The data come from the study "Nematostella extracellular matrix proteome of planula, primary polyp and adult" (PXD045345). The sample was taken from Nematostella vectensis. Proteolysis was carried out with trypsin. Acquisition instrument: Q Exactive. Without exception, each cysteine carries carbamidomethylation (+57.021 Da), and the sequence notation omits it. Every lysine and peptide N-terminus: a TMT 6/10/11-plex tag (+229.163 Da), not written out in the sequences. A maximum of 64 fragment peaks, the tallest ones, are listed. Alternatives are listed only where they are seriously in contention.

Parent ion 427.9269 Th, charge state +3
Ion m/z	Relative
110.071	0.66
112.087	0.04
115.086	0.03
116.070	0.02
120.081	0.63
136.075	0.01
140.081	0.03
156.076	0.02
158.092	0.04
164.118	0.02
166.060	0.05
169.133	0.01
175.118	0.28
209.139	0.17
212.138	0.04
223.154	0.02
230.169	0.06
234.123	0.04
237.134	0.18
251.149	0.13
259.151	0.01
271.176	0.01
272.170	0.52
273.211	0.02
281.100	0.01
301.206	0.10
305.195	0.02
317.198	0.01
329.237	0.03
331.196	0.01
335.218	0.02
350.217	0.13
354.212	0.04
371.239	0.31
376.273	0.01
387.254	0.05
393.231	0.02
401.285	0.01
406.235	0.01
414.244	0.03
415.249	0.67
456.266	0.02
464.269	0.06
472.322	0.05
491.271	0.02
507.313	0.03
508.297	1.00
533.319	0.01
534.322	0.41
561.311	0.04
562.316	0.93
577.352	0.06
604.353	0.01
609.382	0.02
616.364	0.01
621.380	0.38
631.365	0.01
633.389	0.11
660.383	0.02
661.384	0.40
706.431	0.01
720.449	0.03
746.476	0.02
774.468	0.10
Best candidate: ANFVIHVPR
ID confidence: secure, 99%
Other candidates: none found
Elemental formula: C57[13C]4H97N16[15N]O13 | Calculated mass: 1280.7556 Da | Error: +2.5 ppm | Share of listed intensity explained: 90% | Bonds covered: 8 of 8 | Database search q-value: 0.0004 | Taxon: Nematostella vectensis
Ion assignments: 110.071 is imm H, 112.087 is imm R-NH3, 120.081 is imm F, 158.092 is y(1)-NH3+, 175.118 is y(1)+, 209.139 is internal HV-CO, 223.154 is internal IH-CO, 230.169 is intact tag, 237.134 is internal HV, 251.149 is internal IH, 272.170 is y(2)+, 273.211 is a(1)+, 301.206 is b(1)+, 350.217 is internal VIH, 354.212 is y(3)-NH3+, 371.239 is y(3)+, 387.254 is a(2)+, 415.249 is b(2)+, 456.266 is b(6)++, 491.271 is y(4)-NH3+, 508.297 is y(4)+, 534.322 is a(3)+, 562.316 is b(3)+, 604.353 is y(5)-NH3+, 621.380 is y(5)+, 633.389 is a(4)+, 661.384 is b(4)+, 720.449 is y(6)+, 746.476 is a(5)+, 774.468 is b(5)+